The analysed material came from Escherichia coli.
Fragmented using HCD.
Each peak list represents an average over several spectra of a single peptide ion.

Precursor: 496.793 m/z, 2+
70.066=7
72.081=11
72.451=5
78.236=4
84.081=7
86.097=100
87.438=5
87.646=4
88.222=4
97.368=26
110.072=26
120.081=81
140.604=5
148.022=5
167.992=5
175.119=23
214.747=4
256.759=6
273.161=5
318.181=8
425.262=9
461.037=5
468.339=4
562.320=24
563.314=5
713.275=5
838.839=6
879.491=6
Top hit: LGFLHHIR [near certain]
PTMs: none
Matched intensity: 70%
Cleavages seen: 5 of 7
Ion assignments:
70.066=7 "?"
72.081=11 "?"
72.451=5 "?"
78.236=4 "?"
84.081=7 "?"
86.097=100 "L/I immonium"
87.438=5 "?"
87.646=4 "?"
88.222=4 "?"
97.368=26 "?"
110.072=26 "H immonium"
120.081=81 "F immonium"
140.604=5 "?"
148.022=5 "?"
167.992=5 "?"
175.119=23 "y1"
214.747=4 "?"
256.759=6 "?"
273.161=5 "?"
318.181=8 "b3"
425.262=9 "y3"
461.037=5 "?"
468.339=4 "?"
562.320=24 "y4"
563.314=5 "y4 iso1"
713.275=5 "?"
838.839=6 "?"
879.491=6 "y7"